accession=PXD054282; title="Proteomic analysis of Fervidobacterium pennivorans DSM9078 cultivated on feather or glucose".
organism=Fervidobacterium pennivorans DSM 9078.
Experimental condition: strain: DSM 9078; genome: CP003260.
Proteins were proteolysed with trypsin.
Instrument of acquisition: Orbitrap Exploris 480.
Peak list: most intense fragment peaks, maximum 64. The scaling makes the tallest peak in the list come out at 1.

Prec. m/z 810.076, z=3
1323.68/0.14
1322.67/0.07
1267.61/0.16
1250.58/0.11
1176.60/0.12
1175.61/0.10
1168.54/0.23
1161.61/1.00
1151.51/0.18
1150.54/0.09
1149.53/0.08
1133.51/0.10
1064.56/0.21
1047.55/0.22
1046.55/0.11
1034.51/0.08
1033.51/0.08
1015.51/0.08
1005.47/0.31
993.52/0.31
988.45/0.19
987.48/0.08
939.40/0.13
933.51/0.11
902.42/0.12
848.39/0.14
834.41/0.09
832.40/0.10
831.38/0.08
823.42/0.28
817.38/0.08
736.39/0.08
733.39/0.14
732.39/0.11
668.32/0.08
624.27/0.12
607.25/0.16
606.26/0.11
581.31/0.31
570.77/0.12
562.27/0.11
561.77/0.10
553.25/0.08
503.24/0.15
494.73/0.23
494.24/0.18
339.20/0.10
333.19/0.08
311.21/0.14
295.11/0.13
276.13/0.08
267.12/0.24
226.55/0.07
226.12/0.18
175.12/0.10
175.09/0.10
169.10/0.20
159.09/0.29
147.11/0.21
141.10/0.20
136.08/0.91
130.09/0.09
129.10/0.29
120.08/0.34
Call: QTAAHDPLNGYVPAGISFEEALK - 0.90
Elemental formula: C109H166N28O35
Calculated monoisotopic mass: 2427.2070 Da
Share of listed intensity explained: 65%
Taxon: Fervidobacterium pennivorans
Neutral mass: 2427.206 Da
Peptide ends: one end was not made by the enzyme
Matched peaks:
* 147.11 = y1
* 736.39 = y6
* 823.42 = y7
* 993.52 = y9
* 1064.56 = y10
* 1161.61 = y11
* 581.31 = y11^2
* 624.27 = b6
* 834.41 = b8
* 1005.47 = b10
* 503.24 = b10^2
* 1168.54 = b11
* 1267.61 = b12
* 129.10 = y1-H2O
* 130.09 = y1-NH3
* 1046.55 = y10-H2O
* 606.26 = b6-H2O
* 607.25 = b6-NH3
* 817.38 = b8-NH3
* 988.45 = b10-NH3
* 494.24 = b10-H2O^2
* 494.73 = b10-NH3^2
* 1151.51 = b11-NH3
* 1250.58 = b12-NH3
* 141.10 = internal PA-CO
* 169.10 = internal PA
* 226.12 = internal PAG
* 339.20 = internal PAGI
* 120.08 = immonium F
* 136.08 = immonium Y